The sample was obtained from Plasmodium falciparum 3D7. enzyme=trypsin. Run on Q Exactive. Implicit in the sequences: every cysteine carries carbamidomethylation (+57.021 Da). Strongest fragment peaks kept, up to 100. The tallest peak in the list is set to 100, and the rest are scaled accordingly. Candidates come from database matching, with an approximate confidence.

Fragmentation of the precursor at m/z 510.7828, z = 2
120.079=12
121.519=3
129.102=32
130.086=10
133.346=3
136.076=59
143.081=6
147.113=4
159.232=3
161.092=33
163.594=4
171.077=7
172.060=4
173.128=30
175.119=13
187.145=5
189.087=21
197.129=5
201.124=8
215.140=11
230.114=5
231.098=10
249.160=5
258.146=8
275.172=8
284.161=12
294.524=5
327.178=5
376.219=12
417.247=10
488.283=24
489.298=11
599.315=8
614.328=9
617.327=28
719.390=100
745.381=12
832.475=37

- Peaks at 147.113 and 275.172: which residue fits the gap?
  Observed 128.059, residue mass 128.059, matched to glutamine (Q).

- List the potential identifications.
  TSITELTQK - 99%

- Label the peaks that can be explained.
  y(6) (719.39); y(7) (832.48); a(2) (161.09); y(1)-H2O (129.10); internal-SI-CO (173.13); b(2) (189.09); b(3)-H2O (284.16); y(3) (376.22); internal-IT (215.14); y(4) (489.30); internal-TE (231.10); y(1)-NH3 (130.09); y(2)-NH3 (258.15); internal-SI (201.12); y(2) (275.17); b(2)-H2O (171.08); internal-TQ (230.11); internal-IT-CO (187.15); internal-IT-H2O (197.13); y(1) (147.11)

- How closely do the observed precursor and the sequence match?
  Against the calculated m/z of 510.7822, the error is +1.1 ppm.

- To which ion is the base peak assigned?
  The ion observed at m/z 719.390 is y(6). It represents the last 6 residues (TELTQK), charge 1+.